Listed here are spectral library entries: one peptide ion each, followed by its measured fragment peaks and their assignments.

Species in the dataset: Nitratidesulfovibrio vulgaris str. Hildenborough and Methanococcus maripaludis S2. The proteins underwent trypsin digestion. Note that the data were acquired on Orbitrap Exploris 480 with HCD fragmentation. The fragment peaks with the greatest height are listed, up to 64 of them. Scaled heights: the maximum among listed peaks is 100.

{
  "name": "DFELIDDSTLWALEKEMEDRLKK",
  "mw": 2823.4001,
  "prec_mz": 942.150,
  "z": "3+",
  "mz": [120.0812, 129.1028, 136.0762, 175.0903, 175.1194, 203.0860, 215.1401, 219.1500, 235.1088, 243.1344, 247.1456, 263.1039, 277.1197, 362.1729, 364.1519, 392.1471, 433.2468, 461.2418, 475.2554, 505.2317, 544.3959, 618.3168, 645.4221, 745.3975, 831.4761, 838.4510, 850.4528, 894.9930, 919.4992, 920.4852, 933.4869, 945.5156, 989.0301, 1017.5709, 1031.0095, 1032.2273, 1040.0125, 1046.5503, 1087.5560, 1095.0751, 1095.5555, 1104.0658, 1105.5323, 1124.1008, 1151.6057, 1152.0922, 1160.6062, 1162.0906, 1173.6097, 1176.6521, 1177.6305, 1208.6428, 1209.1249, 1217.1490, 1218.6356, 1272.6577, 1281.6707, 1305.6857, 1310.6469, 1387.7034, 1388.6815, 1418.7711, 1423.7317, 1489.8114],
  "intensity": [11, 9, 5, 8, 5, 7, 7, 5, 76, 7, 4, 54, 5, 18, 4, 90, 10, 13, 8, 33, 8, 5, 5, 5, 7, 8, 5, 5, 8, 13, 4, 7, 17, 9, 7, 6, 5, 25, 7, 9, 14, 100, 10, 5, 11, 9, 83, 11, 5, 7, 4, 7, 5, 38, 10, 6, 18, 6, 67, 8, 6, 5, 7, 7],
  "annotation": ["F immonium", "y1-H2O", "", "", "", "", "internal-TL", "", "a2", "internal-EL", "", "b2", "internal-FE", "", "a3", "b3", "", "", "", "b4", "y4", "b5", "", "", "", "y13++", "", "y14++", "y7", "", "", "y15++", "y16++", "", "", "", "", "y17++", "", "", "y18-NH3++", "y18++", "", "", "y19-H2O++", "y19-NH3++", "y19++", "", "", "y9", "", "y20-NH3++", "", "y20++", "", "y21-H2O++", "y21++", "y10", "", "", "", "y11", "", "y12"]
}
Conf.: very strong, 99%

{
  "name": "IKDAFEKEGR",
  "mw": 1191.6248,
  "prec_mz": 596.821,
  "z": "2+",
  "mz": [105.7106, 105.7207, 105.8316, 129.1024, 147.1131, 175.1193, 197.1649, 225.1597, 226.1185, 227.1026, 232.1409, 242.1871, 244.1300, 272.1252, 315.1657, 334.1411, 339.2038, 343.1618, 357.2140, 361.1836, 383.1982, 418.7198, 428.2492, 462.2349, 475.2658, 476.2309, 484.2159, 489.2788, 525.2892, 531.2721, 531.7658, 540.2783, 545.2718, 564.3146, 575.3173, 587.8168, 588.3104, 591.2776, 618.3218, 624.3574, 704.3604, 723.4277, 765.3911, 832.4603, 836.4277, 852.4692, 933.4483, 934.4305, 943.4860, 949.5267, 951.4550, 961.5017, 1064.5472, 1079.5510],
  "intensity": [1, 3, 1, 75, 1, 2, 2, 2, 3, 1, 10, 10, 3, 4, 2, 1, 2, 8, 8, 4, 2, 4, 3, 1, 6, 20, 11, 11, 1, 3, 6, 63, 2, 2, 2, 7, 4, 1, 14, 3, 3, 2, 24, 1, 29, 1, 2, 4, 2, 7, 100, 3, 1, 8],
  "annotation": ["", "", "", "", "", "y1", "", "b2-NH3", "", "", "y2", "b2", "internal-KD", "", "internal-KDA", "internal-DAF", "b3-H2O", "", "b3", "y3", "y6++", "y7++", "b4", "internal-KDAF", "", "y8++", "", "y4", "", "y9-H2O++", "y9-NH3++", "y9++", "", "", "b5", "parent-H2O++", "parent-NH3++", "", "y5", "", "b6", "", "y6", "b7", "y7", "", "y8-H2O", "y8-NH3", "b8-H2O", "", "y8", "b8", "", "y9"]
}
Conf.: very strong, 99%

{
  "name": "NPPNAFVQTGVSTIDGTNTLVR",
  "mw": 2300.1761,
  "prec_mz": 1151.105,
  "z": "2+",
  "mz": [129.1027, 175.1194, 184.1086, 212.1039, 258.1467, 276.1562, 283.1402, 296.1962, 309.1564, 380.1941, 391.1853, 406.1754, 423.1999, 430.2095, 435.1998, 477.2128, 494.2372, 527.2637, 529.2752, 593.2449, 624.2805, 626.3353, 641.3057, 723.3441, 724.3387, 740.3730, 760.4336, 781.3203, 849.4582, 851.4160, 868.4366, 875.4605, 896.3492, 950.5140, 951.4878, 988.5494, 1009.4440, 1045.5571, 1046.0514, 1046.5337, 1051.4928, 1085.5701, 1089.5948, 1094.0876, 1094.5768, 1095.0632, 1108.5203, 1125.5558, 1133.5680, 1142.0682, 1142.5699, 1176.6265, 1275.6837, 1332.7114, 1351.5935, 1433.7649, 1452.6378, 1544.8080, 1561.8220, 1583.6942, 1660.9159, 1661.8804, 1807.9736, 2091.1113],
  "intensity": [10, 9, 16, 12, 4, 7, 7, 5, 7, 6, 5, 4, 4, 5, 6, 13, 9, 7, 4, 4, 14, 8, 12, 11, 5, 14, 30, 10, 9, 4, 6, 13, 8, 5, 5, 7, 6, 7, 13, 5, 4, 8, 7, 57, 100, 49, 8, 7, 5, 9, 22, 29, 5, 22, 8, 22, 10, 6, 23, 6, 13, 13, 6, 6],
  "annotation": ["", "y1", "a2", "b2", "internal-TGV", "", "internal-PNA", "", "b3", "internal-PPNA", "", "b4-NH3", "b4", "internal-PNAF", "", "b5-NH3", "b5", "internal-PPNAF", "internal-PNAFV", "", "b6-NH3", "internal-PPNAFV", "b6", "b7-NH3", "", "b7", "y7", "", "", "", "b8", "y8", "", "", "", "y9", "", "y20++", "y20++ 13C", "", "", "y21-NH3++", "y10", "", "", "", "", "", "", "", "", "y11", "y12", "y13", "", "y14", "", "y15-NH3", "y15", "", "", "", "y17", ""]
}
Conf.: very strong, 99%

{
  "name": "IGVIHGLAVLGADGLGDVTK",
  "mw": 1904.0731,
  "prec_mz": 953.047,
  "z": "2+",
  "mz": [105.8973, 105.9528, 110.0715, 129.1024, 130.0860, 147.1129, 185.1653, 195.0886, 213.1600, 248.1611, 251.1513, 270.1818, 308.1724, 347.2303, 355.2729, 362.2208, 373.2123, 379.2031, 383.2668, 407.2417, 457.2307, 462.2578, 475.3023, 478.2797, 492.3326, 519.2787, 520.3264, 577.3467, 591.3624, 637.3748, 662.4371, 689.3843, 690.4315, 700.8275, 761.4691, 761.9166, 779.9358, 804.4109, 818.4578, 834.4435, 860.5380, 875.4534, 896.5057, 932.4710, 944.0386, 973.6228, 983.4679, 1030.6516, 1045.5551, 1051.5367, 1096.5406, 1101.6864, 1144.6228, 1151.1154, 1176.6090, 1215.6606, 1216.6841, 1233.6169, 1273.7205, 1328.7441, 1385.7679, 1522.8303, 1558.8510, 1657.9446],
  "intensity": [12, 9, 33, 21, 7, 16, 14, 7, 8, 30, 10, 37, 10, 17, 10, 8, 13, 7, 6, 11, 8, 7, 8, 9, 31, 26, 61, 39, 14, 6, 14, 53, 44, 8, 49, 100, 8, 15, 21, 6, 54, 12, 11, 71, 19, 39, 9, 9, 62, 9, 7, 11, 39, 6, 6, 56, 38, 12, 10, 24, 97, 36, 13, 9],
  "annotation": ["", "", "H immonium", "y1-H2O", "y1-NH3", "y1", "internal-VI-CO", "internal-HG", "internal-VI", "y2", "internal-IH", "b3", "internal-IHG", "y3", "a4", "", "", "", "b4", "internal-GVIH", "", "y4", "", "", "a5", "y5", "b5", "b6", "", "b14++", "a7", "y7", "b7", "", "b8", "y16++", "b17++", "y8", "y17++", "", "b9", "y9", "y19++", "y10", "parent-H2O++", "b10", "", "b11", "y11", "", "", "b12", "y12", "", "", "y13", "", "", "b14", "y14", "y15", "y16", "b17", "b18"]
}
Conf.: very strong, 99%